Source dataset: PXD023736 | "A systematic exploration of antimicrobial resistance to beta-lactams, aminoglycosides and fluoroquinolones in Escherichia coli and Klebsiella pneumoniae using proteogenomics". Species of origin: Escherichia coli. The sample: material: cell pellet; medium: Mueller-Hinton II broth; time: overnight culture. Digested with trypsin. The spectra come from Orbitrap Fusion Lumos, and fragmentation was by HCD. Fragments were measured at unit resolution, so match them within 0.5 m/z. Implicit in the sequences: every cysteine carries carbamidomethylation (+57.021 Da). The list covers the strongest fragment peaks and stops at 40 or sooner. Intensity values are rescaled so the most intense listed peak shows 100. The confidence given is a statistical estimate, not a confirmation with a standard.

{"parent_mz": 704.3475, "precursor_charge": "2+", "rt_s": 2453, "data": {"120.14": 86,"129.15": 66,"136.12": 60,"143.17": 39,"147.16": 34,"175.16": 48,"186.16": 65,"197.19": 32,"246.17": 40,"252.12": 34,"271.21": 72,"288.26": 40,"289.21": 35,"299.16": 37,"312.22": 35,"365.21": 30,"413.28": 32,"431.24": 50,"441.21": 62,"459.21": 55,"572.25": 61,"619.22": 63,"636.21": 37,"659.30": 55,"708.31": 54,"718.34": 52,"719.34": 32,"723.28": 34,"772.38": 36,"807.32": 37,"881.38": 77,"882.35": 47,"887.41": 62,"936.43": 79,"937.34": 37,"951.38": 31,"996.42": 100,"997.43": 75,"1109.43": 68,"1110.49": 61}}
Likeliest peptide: GAGLLDYVNSENR
Chance of being right: 0.99
PTMs: none; Calculated mass: 1406.6790 Da; Intensity explained: 45%; Bond coverage: 8 of 12; Protein match: Formate dehydrogenase, nitrate-inducible, major subunit (fdnG, P24183); Protein positions: 95-107; Observed mass: 1406.680 Da; Order taken from the database: G1-A2, N9-N12
Identified fragments:
ion	m/z
b2+	129.15
immonium Y	136.12
y1+	175.16
b3+	186.16
a4+ or y2-H2O+	271.21
b4+	299.16
y7++	441.21
y5+	619.22
y6+	718.34
y6+ iso1	719.34
y7+	881.38
y7+ iso1	882.35
y8+	996.42
y8+ iso1	997.43
y9+	1109.43